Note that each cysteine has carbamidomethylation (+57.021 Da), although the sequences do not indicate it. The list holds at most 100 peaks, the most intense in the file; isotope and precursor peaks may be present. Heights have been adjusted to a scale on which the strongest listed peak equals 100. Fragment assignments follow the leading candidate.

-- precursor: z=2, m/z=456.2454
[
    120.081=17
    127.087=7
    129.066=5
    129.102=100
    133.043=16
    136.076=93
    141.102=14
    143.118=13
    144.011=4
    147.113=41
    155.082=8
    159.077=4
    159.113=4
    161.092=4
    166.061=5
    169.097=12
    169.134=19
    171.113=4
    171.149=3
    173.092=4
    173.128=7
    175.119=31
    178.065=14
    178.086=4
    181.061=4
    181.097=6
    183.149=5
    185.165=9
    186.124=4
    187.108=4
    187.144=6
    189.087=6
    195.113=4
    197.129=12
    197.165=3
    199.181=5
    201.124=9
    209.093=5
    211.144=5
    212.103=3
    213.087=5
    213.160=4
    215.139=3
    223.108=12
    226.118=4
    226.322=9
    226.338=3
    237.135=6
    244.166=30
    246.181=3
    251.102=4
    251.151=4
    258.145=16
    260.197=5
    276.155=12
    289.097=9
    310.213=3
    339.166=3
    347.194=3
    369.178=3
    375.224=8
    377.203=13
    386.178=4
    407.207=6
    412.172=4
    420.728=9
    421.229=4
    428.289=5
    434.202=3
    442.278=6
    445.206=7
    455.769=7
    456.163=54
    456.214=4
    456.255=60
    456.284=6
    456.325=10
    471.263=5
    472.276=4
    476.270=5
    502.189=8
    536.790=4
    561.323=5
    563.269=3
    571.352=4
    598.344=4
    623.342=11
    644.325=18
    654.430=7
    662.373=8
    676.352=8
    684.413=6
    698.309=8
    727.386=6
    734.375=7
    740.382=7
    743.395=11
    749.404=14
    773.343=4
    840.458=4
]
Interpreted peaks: 147.11: y1 +K | 244.17: y2 +P | 472.28: y4 +VE | 644.33: y6 +GD | 743.40: y7 +V | 420.73: y8++ +P | 169.10: b2 +AP | 129.10: y1-H2O | 141.10: a2 | 421.23: y8++ M+1
Sequences that fit:
1. APVGDVEPK	very high, 99%
Chemical formula: C40H66N10O14
Monoisotopic mass: 910.4760 Da
Intensity explained: 24%
Bond coverage: 6 of 8
Protein match: Protein piccolo (Pclo, Q9JKS6)
Protein positions: 700-708
Taxon: Rattus norvegicus
Stretches of unproven order: G4-D5, V6-E7
Likely also present: YSTSVVEK (2+, m/z 456.74): 251.10: b2 | 276.16: y2 | 375.22: y3 | 561.32: y5 | 662.37: y6 | 749.40: y7

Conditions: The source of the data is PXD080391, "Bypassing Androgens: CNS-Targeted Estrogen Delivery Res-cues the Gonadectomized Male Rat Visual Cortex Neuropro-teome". Sample: Rattus norvegicus. The sample: strain: Brown Norway; material: visual cortex; treatment: orchiectomy. Peptides were produced with trypsin as the protease. Note that the instrument was Orbitrap Exploris 480.